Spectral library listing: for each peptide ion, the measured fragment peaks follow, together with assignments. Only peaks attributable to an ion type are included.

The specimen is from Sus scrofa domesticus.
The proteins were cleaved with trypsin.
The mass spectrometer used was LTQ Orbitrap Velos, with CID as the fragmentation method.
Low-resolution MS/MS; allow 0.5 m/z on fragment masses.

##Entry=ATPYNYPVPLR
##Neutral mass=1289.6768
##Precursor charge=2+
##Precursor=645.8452
peak_mz	I(rel)	assignment
385.41	7.3	y3
484.44	4.8	y4
559.77	100.0	y9²⁺
581.39	36.0	y5
582.42	6.4	y5+i
610.34	3.7	y10²⁺
692.46	5.7	b6-H2O
710.49	2.2	b6
744.44	4.1	y6
745.46	1.6	y6+i
858.62	7.5	y7
859.55	1.0	y7+i
906.44	3.4	b8
1118.70	4.8	y9
1119.72	3.5	y9+i
Est. probability: 99%

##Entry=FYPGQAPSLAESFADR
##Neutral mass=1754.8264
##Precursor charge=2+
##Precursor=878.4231
peak_mz	I(rel)	assignment
283.26	4.1	a2
491.25	2.8	y4-NH3
664.36	4.0	b6
723.58	100.0	y14²⁺
743.47	2.8	b7-H2O
795.43	3.5	y7
995.67	3.8	y9
996.60	2.6	y9+i
1092.57	51.3	y10
1093.71	17.4	y10+i
1163.64	9.0	y11
1164.66	2.1	y11+i
1445.81	2.1	y14
Est. probability: 99%

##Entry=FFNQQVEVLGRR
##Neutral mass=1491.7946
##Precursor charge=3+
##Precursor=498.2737
peak_mz	I(rel)	assignment
267.20	22.0	a2
295.14	8.9	b2
415.02	3.2	y7²⁺
542.90	8.2	y9²⁺
583.25	2.5	y5-NH3
600.06	100.0	y10²⁺
665.21	2.8	b5
673.66	15.7	y11²⁺
Est. probability: 98%

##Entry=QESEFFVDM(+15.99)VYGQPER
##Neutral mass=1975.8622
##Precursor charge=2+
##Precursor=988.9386
peak_mz	I(rel)	assignment
304.25	18.1	y2
401.39	77.2	y3
456.10	14.2	b4-H2O
457.22	21.1	b4-NH3
529.30	15.8	y4
586.49	70.5	y5
603.52	15.4	b5-H2O
604.52	24.0	b5-NH3
732.34	23.0	y6-NH3
749.47	100.0	y6
750.33	26.5	y6+i
850.35	15.7	b7-NH3
867.33	4.7	b7
1092.61	20.5	y9-H2O
1110.53	67.6	y9
1129.57	9.0	b9
1209.51	41.1	y10
1356.89	15.5	y11
1374.69	32.8	b11-NH3
1504.05	22.8	y12
1655.90	40.7	b14-H2O
Est. probability: 99%